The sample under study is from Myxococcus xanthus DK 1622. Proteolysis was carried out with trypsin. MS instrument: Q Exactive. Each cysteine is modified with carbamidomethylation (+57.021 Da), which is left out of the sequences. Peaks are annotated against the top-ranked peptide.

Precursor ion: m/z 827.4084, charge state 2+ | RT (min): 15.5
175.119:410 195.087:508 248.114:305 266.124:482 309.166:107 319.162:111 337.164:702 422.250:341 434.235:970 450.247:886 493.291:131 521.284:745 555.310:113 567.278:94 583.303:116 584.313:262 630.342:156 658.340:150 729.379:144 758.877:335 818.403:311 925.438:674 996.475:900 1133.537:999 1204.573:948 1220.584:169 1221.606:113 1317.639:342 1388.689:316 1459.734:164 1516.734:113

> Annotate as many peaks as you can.
y1+ at 175.119, b2+ at 195.087, b3-H2O+ at 248.114, b3+ at 266.124, a4+ at 309.166, b4+ at 337.164, a5+ at 422.250, y4+ at 434.235, b5+ at 450.247, a6+ at 493.291, b6+ at 521.284, y11++ at 567.278, b7+ at 658.340, b8+ at 729.379, y16++ at 758.877, precursor-H2O++ at 818.403, y9+ at 925.438, y10+ at 996.475, y11+ at 1133.537, y12+ at 1204.573, b13+ at 1220.584, y13+ at 1317.639, y14+ at 1388.689, y15+ at 1459.734, y16+ at 1516.734

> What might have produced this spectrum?
HGAALAHAGTAFDSATR
Probability correct: 0.99